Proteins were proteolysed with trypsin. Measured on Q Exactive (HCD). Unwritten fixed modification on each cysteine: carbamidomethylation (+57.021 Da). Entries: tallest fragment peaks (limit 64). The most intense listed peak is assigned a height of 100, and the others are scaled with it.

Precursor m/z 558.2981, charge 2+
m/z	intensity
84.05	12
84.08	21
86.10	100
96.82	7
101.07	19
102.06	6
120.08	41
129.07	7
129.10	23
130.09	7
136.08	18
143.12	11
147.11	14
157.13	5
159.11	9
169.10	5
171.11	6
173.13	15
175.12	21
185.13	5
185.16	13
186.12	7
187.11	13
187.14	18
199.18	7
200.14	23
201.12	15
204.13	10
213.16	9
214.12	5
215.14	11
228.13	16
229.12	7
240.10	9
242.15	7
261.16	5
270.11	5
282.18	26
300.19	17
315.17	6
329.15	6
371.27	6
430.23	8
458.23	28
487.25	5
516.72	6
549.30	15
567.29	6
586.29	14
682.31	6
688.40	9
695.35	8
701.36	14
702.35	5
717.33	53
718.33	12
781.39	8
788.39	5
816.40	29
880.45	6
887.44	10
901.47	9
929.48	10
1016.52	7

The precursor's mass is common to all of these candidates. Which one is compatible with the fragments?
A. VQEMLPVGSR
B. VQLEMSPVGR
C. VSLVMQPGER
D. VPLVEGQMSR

The answer is C. How many b and y ions does each candidate match? 3 for A, 3 for B, 9 for C and 2 for D.

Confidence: firm
Fragment assignments:
y1 +R	175.12
y4 +PGE	458.23
y5 +Q	586.29
y6 +M	717.33
y7 +V	816.40
y8 +L	929.48
y9 +S	1016.52
b2 +VS	187.11
b3 +L	300.19
b2-H2O	169.10
b3-H2O	282.18
a2	159.11
immonium E-H2O	84.05
immonium L/I	86.10
immonium Q	101.07
immonium E	102.06